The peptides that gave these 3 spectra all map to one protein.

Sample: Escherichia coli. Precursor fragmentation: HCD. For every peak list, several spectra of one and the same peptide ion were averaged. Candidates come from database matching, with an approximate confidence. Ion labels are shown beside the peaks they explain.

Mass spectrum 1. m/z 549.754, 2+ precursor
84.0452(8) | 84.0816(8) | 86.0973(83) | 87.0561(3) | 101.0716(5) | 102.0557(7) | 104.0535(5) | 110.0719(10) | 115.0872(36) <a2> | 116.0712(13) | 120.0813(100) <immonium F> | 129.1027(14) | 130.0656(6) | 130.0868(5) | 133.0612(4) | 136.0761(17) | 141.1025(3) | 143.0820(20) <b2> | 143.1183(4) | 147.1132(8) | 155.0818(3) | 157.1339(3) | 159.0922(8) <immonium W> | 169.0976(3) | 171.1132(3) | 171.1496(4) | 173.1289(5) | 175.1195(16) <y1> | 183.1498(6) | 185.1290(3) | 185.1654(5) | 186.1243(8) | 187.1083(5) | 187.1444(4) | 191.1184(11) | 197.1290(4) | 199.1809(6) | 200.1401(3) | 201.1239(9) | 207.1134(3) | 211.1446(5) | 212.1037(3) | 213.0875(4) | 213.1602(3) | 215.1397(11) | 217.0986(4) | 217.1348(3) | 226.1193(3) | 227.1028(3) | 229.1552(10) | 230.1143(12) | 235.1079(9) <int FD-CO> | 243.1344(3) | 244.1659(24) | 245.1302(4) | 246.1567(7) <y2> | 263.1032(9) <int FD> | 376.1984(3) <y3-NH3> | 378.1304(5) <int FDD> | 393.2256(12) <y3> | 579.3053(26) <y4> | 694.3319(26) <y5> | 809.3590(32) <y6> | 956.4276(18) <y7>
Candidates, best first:
1. AAFDDWFAR | firm, 99%

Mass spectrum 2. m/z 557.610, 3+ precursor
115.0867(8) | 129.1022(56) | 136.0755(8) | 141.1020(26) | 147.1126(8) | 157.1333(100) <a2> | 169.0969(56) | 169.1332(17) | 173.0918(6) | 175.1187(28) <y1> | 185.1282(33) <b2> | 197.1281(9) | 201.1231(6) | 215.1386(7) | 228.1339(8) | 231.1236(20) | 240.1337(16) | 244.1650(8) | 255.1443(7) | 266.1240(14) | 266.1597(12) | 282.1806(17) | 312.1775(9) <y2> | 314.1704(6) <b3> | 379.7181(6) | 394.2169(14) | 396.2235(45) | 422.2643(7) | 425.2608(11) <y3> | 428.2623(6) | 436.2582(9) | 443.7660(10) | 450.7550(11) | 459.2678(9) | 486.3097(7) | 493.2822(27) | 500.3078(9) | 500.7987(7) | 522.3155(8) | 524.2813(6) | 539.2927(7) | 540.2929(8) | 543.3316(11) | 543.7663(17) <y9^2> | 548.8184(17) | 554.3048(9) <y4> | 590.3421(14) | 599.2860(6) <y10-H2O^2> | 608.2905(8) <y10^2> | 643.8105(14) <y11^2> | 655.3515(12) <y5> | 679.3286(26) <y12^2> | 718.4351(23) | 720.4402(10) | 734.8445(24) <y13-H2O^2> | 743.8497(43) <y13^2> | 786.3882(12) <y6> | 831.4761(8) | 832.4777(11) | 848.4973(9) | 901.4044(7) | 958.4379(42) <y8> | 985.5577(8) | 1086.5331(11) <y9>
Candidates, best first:
1. AIEAAEKGDMTELHR | firm, 99%

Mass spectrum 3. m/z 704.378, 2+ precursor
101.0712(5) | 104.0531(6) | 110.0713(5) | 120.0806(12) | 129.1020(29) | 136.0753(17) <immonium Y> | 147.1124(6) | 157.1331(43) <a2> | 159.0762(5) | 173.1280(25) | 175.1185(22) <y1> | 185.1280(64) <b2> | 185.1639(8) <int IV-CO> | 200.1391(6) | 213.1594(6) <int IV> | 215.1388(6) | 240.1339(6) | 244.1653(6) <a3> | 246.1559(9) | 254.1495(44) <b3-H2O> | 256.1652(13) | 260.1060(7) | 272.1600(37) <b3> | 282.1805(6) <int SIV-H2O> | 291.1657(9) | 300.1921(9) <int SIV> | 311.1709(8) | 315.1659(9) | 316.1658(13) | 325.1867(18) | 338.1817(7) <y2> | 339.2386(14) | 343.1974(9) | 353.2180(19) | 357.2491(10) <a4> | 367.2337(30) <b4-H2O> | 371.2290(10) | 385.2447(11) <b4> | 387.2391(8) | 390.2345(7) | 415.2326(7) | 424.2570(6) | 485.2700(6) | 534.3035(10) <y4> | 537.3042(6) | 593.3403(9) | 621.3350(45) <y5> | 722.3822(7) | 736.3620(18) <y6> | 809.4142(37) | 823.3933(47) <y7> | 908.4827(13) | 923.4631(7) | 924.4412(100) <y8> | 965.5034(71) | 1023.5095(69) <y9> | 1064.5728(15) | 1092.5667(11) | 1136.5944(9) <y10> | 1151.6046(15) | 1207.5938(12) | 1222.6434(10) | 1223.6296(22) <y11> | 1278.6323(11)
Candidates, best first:
1. ALSIVTSDSPVYR | firm, 99%

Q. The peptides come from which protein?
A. Protein nucleotidyltransferase SelO (selO, P77649).

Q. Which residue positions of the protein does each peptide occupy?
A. ALSIVTSDSPVYR (147-159), AAFDDWFAR (387-395), AIEAAEKGDMTELHR (431-445).

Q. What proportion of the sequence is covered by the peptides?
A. Coverage = 37/478 residues = 8%.